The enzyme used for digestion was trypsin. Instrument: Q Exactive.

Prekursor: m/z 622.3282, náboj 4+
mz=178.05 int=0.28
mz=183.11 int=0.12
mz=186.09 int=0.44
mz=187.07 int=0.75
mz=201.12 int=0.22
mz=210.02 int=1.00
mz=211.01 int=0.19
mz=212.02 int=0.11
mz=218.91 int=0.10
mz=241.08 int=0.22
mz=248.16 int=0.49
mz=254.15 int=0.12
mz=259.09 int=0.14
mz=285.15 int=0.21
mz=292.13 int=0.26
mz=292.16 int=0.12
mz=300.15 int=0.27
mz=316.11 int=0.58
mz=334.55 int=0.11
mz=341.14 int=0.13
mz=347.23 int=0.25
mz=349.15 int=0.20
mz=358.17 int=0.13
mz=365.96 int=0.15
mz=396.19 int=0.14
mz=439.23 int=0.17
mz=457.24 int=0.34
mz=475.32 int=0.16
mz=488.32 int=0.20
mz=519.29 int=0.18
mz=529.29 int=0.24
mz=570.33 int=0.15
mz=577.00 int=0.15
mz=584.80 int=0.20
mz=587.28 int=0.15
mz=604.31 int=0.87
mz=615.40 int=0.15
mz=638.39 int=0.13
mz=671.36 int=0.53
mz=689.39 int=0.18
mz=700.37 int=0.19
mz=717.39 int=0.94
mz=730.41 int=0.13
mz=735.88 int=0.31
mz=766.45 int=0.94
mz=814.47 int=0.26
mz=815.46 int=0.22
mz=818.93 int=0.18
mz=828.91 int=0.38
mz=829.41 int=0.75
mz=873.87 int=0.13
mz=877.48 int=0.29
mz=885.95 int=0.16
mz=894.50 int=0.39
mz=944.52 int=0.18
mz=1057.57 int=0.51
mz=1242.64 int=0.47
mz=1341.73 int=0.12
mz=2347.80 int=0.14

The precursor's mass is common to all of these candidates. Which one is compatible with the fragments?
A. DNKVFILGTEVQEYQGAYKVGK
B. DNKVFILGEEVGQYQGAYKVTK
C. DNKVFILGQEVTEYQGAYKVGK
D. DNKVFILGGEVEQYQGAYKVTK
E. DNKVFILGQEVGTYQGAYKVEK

The answer is DNKVFILGEEVGQYQGAYKVTK, option B. Number of matched b and y ions: 5 for A, 17 for B, 5 for C, 14 for D and 5 for E.

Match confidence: secure
Identified fragments:
183.11 int(VT-H2O)
186.09 int(GQ)
187.07 int(GE)
201.12 int(VT)
241.08 int(EE-H2O)
248.16 y2
259.09 int(EE)
285.15 int(VGQ)
292.13 int(QY)
292.16 int(YK)
300.15 int(LGE)
316.11 int(GEE)
341.14 b3-NH3
347.23 y3
349.15 int(GQY)
358.17 b3
439.23 b4-H2O
457.24 b4
475.32 y4
488.32 int(KVFI)
529.29 y9^2
584.80 y10-NH3^2
587.28 b5-NH3
604.31 b5
638.39 y5
671.36 y12^2
689.39 a6
700.37 b6-NH3
717.39 b6
735.88 y13^2
766.45 y7
828.91 y15^2
829.41 y15^2 iso1
877.48 y8-NH3
894.50 y8
1057.57 y9
1242.64 y11
1341.73 y12